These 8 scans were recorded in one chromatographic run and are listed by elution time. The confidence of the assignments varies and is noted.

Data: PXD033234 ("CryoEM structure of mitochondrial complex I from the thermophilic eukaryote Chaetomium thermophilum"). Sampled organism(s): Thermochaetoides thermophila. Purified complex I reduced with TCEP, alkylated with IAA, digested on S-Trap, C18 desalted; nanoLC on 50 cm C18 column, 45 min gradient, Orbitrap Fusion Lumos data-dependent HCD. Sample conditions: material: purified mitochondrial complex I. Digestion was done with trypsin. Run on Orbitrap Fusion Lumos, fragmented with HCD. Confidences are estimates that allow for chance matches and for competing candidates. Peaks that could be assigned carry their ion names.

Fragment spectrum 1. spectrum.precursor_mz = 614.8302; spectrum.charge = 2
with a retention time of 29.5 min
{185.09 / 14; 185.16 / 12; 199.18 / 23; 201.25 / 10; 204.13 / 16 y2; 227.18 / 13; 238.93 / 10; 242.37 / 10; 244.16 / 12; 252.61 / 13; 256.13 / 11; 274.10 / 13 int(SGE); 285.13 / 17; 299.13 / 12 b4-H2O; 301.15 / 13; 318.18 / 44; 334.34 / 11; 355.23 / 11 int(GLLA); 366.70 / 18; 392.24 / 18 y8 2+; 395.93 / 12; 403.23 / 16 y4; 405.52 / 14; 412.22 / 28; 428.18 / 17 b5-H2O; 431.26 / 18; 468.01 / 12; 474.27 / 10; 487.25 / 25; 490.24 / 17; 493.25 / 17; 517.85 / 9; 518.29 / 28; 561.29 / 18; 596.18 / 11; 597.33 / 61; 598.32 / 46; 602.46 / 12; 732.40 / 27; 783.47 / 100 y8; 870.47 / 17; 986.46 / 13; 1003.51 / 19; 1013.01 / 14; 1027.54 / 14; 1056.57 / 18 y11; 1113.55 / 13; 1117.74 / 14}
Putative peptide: TASGEPGLLAQGK
Confidence: very likely, 90%
Other candidates: -
Mass error: -0.1 ppm
Share of listed intensity explained: 24%
Cleavages seen: 4 of 12
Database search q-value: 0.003

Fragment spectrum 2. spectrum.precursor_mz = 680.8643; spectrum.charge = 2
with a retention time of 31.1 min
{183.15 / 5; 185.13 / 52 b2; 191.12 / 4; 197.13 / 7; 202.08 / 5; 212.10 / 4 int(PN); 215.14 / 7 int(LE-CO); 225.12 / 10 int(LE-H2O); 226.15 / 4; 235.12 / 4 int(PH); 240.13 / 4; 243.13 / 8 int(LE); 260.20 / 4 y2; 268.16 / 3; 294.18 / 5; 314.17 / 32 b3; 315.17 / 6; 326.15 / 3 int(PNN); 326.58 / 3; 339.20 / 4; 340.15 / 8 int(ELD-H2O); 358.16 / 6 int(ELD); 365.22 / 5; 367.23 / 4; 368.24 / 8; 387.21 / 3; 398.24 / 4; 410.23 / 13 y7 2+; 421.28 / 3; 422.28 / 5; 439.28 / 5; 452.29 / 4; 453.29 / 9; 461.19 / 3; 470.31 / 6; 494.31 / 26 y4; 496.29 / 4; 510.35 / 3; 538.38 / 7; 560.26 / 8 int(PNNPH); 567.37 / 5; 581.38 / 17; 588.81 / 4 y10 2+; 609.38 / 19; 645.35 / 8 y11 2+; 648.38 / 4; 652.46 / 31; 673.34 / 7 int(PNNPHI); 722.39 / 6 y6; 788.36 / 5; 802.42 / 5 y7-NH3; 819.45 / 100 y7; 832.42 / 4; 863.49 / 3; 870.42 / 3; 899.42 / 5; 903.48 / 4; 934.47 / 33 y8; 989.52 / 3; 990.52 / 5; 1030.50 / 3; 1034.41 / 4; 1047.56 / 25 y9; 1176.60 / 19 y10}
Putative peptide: ALELDPNNPHIK
Confidence: near certain, 99%
Other candidates: -
Mass error: -0.5 ppm
Share of listed intensity explained: 62%
Cleavages seen: 8 of 11
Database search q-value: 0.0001

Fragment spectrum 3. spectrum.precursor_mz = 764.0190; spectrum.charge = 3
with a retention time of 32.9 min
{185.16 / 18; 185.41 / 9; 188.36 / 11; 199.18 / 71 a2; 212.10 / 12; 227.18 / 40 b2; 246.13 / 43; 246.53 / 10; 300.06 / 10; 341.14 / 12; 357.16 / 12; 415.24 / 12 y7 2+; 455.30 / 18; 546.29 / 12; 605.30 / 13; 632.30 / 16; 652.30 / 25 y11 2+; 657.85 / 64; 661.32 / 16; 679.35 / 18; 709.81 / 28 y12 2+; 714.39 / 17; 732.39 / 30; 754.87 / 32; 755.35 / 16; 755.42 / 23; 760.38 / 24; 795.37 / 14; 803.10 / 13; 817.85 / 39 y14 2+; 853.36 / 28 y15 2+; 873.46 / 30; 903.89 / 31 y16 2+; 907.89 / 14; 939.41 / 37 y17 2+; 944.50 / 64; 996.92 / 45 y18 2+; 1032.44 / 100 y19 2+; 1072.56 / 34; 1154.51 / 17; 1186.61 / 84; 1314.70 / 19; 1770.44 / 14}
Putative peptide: LLADATASEDEDDDRDVLGNR
Confidence: near certain, 99%
Other candidates: -
Mass error: -0.2 ppm
Share of listed intensity explained: 38%
Cleavages seen: 9 of 20
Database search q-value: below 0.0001
Probably co-isolated: VLKNQAIVDEIER, 2+, precursor 763.93. Ions: b4 455.30, y5 661.32, y6 760.38, y7 873.46, y8 944.50, y9 1072.56, y10 1186.61, y11 1314.70

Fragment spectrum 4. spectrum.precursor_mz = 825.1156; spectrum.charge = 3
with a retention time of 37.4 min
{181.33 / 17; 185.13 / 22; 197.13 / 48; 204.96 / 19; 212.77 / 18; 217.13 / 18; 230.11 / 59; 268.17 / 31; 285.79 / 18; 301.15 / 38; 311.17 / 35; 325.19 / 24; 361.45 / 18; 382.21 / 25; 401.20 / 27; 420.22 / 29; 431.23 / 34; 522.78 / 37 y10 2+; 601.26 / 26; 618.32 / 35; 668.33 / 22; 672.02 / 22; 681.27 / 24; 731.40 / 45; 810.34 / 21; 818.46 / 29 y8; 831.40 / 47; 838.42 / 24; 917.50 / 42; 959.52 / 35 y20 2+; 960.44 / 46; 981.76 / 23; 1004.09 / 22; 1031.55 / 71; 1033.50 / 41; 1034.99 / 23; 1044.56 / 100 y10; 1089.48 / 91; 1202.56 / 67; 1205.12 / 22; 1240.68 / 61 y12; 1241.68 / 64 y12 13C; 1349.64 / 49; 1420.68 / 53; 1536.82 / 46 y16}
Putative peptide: AALGATAPVNAPGAAPVPEGPLAHAPR
Confidence: toss-up, 60%
Other candidates: -

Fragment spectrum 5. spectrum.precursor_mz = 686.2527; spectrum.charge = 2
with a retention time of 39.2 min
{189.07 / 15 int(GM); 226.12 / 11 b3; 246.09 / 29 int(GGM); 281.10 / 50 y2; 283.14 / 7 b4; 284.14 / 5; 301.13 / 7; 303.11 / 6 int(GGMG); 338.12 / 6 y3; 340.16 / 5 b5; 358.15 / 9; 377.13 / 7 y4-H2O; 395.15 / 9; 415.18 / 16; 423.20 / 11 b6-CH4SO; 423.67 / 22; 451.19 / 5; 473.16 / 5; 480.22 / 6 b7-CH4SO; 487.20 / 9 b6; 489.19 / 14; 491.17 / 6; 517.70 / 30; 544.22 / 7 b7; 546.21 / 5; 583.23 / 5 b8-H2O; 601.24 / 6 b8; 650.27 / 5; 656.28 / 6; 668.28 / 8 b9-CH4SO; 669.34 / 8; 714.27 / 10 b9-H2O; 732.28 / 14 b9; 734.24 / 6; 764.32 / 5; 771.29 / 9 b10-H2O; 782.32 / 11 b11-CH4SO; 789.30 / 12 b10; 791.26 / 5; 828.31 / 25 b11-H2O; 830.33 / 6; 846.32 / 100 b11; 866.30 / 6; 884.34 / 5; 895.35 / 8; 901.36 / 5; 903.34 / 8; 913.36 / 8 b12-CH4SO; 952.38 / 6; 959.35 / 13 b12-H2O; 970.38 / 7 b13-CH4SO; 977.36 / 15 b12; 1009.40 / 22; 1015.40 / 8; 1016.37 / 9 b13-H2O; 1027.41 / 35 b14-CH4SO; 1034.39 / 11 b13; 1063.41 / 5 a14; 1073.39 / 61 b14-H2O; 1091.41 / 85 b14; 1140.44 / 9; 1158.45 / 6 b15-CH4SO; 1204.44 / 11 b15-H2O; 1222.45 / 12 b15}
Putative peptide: GPAGGM[+15.9949]GGMGGMGGMM
Confidence: very likely, 95%
Other candidates: -
Mass error: -0.1 ppm
Share of listed intensity explained: 72%
Cleavages seen: 13 of 15
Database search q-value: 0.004

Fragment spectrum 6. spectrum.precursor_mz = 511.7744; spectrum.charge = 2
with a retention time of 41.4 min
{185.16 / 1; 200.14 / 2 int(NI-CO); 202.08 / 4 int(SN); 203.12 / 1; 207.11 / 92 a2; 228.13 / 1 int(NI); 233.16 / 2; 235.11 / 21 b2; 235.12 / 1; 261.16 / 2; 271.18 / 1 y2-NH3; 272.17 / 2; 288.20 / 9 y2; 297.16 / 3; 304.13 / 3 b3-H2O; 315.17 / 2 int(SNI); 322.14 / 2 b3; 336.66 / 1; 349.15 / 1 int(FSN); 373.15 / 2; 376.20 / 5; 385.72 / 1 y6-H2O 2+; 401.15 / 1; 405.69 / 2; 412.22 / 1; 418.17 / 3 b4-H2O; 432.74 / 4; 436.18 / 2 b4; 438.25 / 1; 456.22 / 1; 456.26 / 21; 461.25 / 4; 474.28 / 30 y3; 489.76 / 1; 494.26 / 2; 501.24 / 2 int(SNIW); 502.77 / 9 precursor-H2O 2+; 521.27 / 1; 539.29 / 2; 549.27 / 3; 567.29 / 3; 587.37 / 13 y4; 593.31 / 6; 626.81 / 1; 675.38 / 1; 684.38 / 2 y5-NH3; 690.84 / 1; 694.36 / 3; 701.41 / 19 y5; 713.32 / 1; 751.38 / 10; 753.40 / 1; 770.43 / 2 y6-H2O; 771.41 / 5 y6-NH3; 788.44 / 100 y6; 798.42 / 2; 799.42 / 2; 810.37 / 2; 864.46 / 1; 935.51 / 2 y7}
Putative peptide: SFSNIWLR
Confidence: near certain, 99%
Other candidates: -
Mass error: -0.3 ppm
Share of listed intensity explained: 77%
Cleavages seen: 6 of 7
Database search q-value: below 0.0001

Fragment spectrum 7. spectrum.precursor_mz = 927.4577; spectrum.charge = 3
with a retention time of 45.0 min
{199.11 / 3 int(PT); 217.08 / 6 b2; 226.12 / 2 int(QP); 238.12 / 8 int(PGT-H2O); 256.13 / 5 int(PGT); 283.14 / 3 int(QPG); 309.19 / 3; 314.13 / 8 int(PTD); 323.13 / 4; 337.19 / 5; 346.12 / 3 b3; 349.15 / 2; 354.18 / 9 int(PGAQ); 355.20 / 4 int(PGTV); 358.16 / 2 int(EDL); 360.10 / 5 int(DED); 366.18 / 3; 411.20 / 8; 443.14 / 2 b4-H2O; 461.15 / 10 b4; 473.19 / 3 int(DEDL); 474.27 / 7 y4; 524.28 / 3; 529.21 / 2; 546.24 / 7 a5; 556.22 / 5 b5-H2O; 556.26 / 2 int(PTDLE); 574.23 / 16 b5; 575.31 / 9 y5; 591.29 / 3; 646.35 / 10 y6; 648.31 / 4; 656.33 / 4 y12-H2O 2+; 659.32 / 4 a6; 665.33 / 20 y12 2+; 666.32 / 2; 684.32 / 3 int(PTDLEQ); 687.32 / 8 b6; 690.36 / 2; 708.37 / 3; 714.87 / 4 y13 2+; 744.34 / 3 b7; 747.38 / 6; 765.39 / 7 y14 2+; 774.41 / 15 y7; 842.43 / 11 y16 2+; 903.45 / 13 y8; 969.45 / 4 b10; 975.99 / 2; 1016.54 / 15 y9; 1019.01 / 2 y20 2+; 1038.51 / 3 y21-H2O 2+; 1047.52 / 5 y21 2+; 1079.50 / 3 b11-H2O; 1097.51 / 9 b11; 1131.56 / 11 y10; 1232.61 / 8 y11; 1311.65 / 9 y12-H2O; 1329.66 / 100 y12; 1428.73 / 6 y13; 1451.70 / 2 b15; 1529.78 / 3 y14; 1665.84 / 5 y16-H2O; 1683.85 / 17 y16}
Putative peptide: TDEDLIGPGAQPGTVPTDLEQATGLER
Confidence: near certain, 99%
Other candidates: -
Mass error: +0.0 ppm
Share of listed intensity explained: 89%
Cleavages seen: 19 of 26
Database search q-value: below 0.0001

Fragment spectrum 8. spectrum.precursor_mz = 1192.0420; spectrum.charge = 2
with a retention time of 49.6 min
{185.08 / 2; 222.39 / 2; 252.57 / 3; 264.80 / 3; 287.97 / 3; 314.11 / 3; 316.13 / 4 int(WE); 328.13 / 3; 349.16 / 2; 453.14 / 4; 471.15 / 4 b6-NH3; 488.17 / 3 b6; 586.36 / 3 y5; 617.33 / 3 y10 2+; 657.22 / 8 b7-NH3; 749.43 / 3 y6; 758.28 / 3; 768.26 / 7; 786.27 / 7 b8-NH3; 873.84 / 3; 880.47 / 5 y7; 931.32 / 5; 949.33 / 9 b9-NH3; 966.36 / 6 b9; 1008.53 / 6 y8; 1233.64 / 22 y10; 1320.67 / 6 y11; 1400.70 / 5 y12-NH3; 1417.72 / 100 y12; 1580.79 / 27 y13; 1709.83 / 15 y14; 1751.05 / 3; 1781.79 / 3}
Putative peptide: GDGSGNWEYPSPQQMYNALLR
Confidence: near certain, 99%
Other candidates: -
Mass error: -0.2 ppm
Share of listed intensity explained: 83%
Cleavages seen: 10 of 20
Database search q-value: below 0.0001